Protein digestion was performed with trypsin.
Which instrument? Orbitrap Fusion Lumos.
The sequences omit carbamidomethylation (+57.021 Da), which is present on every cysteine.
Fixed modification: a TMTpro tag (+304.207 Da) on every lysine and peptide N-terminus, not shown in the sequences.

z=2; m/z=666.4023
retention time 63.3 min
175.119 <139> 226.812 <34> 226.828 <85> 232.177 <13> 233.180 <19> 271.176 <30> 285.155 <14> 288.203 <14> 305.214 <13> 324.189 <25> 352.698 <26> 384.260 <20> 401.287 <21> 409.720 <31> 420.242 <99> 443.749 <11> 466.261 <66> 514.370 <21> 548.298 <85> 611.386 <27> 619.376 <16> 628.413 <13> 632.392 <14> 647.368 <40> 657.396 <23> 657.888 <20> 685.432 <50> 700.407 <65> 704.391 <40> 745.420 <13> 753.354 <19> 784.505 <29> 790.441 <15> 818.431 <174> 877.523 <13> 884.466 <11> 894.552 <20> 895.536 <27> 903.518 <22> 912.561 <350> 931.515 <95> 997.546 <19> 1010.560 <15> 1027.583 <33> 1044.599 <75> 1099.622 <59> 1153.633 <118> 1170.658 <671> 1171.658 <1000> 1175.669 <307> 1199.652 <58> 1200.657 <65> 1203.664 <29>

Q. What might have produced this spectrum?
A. DQVGNILIR - almost certain

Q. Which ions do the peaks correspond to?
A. y1 = 175.12, y2-NH3 = 271.18, internal-QVG = 285.16, y2 = 288.20, tag ion = 305.21, y3-NH3 = 384.26, y3 = 401.29, b1 = 420.24, y4 = 514.37, b2 = 548.30, y5-NH3 = 611.39, a3 = 619.38, y5 = 628.41, b3 = 647.37, parent-H2O^2 = 657.40, parent-NH3^2 = 657.89, y6 = 685.43, b4 = 704.39, y7 = 784.51, a5 = 790.44, b5 = 818.43, y8-NH3 = 895.54, a6 = 903.52, y8 = 912.56, b6 = 931.52, b7 = 1044.60

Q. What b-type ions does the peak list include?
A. b1, b2, b3, b4, b5, b6 and b7.

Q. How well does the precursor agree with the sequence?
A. Calculated m/z 666.4019 implies an error of +0.5 ppm.

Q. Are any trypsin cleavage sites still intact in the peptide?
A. Zero.

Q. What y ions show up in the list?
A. y1, y2, y3, y4, y5, y6, y7 and y8.